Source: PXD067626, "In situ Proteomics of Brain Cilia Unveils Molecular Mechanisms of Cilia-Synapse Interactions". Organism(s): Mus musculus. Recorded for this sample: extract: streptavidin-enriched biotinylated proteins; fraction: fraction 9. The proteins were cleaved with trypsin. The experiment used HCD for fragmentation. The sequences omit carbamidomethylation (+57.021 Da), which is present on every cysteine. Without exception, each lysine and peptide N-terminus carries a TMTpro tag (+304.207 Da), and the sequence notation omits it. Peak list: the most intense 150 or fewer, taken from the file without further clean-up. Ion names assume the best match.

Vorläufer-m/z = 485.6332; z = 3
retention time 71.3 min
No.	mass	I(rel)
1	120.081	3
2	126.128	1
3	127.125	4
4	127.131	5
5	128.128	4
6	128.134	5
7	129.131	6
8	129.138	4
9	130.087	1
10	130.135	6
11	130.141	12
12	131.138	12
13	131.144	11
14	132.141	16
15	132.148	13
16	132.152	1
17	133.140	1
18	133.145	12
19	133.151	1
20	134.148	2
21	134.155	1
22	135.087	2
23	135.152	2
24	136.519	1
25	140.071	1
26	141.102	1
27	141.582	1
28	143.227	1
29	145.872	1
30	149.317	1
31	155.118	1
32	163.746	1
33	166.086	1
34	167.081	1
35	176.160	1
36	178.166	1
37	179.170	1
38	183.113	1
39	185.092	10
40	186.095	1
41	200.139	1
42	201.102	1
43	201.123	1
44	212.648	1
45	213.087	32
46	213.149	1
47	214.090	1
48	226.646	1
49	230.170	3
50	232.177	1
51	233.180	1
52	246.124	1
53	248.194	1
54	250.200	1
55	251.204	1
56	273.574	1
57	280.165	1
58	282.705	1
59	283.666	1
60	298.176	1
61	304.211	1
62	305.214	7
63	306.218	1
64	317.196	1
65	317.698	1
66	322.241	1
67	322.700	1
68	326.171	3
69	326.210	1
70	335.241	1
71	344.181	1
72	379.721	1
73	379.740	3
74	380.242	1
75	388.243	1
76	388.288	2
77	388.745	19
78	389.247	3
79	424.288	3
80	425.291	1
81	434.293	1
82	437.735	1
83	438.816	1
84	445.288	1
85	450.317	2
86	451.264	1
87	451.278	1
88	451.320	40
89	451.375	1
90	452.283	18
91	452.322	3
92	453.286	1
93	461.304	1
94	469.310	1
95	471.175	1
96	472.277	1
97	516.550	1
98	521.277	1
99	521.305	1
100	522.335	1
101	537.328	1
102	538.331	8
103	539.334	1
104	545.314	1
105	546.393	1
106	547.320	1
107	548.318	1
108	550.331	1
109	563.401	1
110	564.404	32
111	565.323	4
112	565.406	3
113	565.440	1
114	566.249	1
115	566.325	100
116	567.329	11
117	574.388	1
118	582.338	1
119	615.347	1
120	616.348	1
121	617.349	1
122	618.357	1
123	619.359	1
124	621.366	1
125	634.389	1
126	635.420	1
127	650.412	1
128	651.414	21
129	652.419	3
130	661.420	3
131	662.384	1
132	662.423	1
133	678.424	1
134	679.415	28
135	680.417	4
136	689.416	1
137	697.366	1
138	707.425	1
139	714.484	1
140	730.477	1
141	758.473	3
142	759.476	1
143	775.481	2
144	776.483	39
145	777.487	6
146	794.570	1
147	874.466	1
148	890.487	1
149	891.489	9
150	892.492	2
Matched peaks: 451.32: y(1)+; 564.40: y(2)+; 282.71: y(2)++; 776.48: y(4)+; 388.75: y(4)++; 445.29: y(5)++; 452.28: b(1)+; 566.33: b(2)+; 679.42: b(3)+; 891.49: b(5)+; 434.29: y(1)-NH3+; 546.39: y(2)-H2O+; 661.42: y(3)-H2O+; 758.47: y(4)-H2O+; 379.74: y(4)-H2O++; 662.38: b(3)-NH3+; 874.47: b(5)-NH3+; 424.29: a(1)+; 538.33: a(2)+; 651.41: a(3)+; 185.09: int(PD-CO); 213.09: int(PD); 326.17: int(IPD); 120.08: immonium F; 305.21: intact tag; 126.13: reporter ion; 127.13: reporter ion; 127.13: reporter ion; 128.13: reporter ion; 128.13: reporter ion; 129.13: reporter ion; 129.14: reporter ion; 130.14: reporter ion; 130.14: reporter ion; 131.14: reporter ion; 131.14: reporter ion; 132.14: reporter ion; 132.15: reporter ion; 132.15: reporter ion; 133.14: reporter ion; 133.15: reporter ion; 133.15: reporter ion; 134.15: reporter ion; 134.16: reporter ion; 135.15: reporter ion; 186.10: int(PD-CO) isotope; 214.09: int(PD) isotope; 306.22: intact tag isotope; 380.24: y(4)-H2O++ isotope; 389.25: y(4)++ isotope; 425.29: a(1)+ isotope; 452.32: y(1)+ isotope; 453.29: b(1)+ isotope; 539.33: a(2)+ isotope; 565.41: y(2)+ isotope; 567.33: b(2)+ isotope; 652.42: a(3)+ isotope; 662.42: y(3)-H2O+ isotope; 680.42: b(3)+ isotope; 759.48: y(4)-H2O+ isotope; 777.49: y(4)+ isotope; 892.49: b(5)+ isotope
Sequence: FNIPDLK
Assignment confidence: probable
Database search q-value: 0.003
Species: Mus musculus